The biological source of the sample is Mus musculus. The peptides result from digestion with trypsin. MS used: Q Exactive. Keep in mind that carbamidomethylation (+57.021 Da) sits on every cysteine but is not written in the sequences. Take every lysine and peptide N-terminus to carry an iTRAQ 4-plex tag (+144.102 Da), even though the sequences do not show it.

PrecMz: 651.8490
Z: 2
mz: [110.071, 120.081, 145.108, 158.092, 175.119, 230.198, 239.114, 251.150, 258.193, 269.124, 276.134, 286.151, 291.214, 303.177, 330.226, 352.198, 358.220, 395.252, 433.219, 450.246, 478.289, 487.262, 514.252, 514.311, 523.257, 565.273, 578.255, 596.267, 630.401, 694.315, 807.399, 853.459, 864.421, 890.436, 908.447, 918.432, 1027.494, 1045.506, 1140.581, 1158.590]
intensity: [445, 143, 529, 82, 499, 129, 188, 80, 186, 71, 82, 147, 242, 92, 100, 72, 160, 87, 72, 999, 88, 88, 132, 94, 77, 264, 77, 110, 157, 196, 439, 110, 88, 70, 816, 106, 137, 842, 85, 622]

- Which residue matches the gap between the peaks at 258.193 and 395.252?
  Peak-to-peak difference 137.059; matches histidine (H), residue mass 137.059.

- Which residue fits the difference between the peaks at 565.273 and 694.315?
  A gap of 129.042 fits glutamate (E), residue mass 129.043.

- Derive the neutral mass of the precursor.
  Neutral mass: 1301.683 Da; formula: (m/z − 1.00728) × 2.

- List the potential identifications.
  IHTLEDFQR
Certainty: 0.99

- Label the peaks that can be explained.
  175.119 = y1 | 303.177 = y2 | 450.246 = y3 | 565.273 = y4 | 694.315 = y5 | 807.399 = y6 | 908.447 = y7 | 1045.506 = y8 | 523.257 = y8^2 | 258.193 = b1 | 395.252 = b2 | 853.459 = b6 | 158.092 = y1-17 | 286.151 = y2-17 | 433.219 = y3-17 | 890.436 = y7-18 | 1027.494 = y8-18 | 514.252 = y8-18^2 | 478.289 = b3-18 | 230.198 = a1 | 239.114 = HT internal | 276.134 = FQ internal | 352.198 = HTL internal | 110.071 = imm H | 120.081 = imm F | 145.108 = tag ion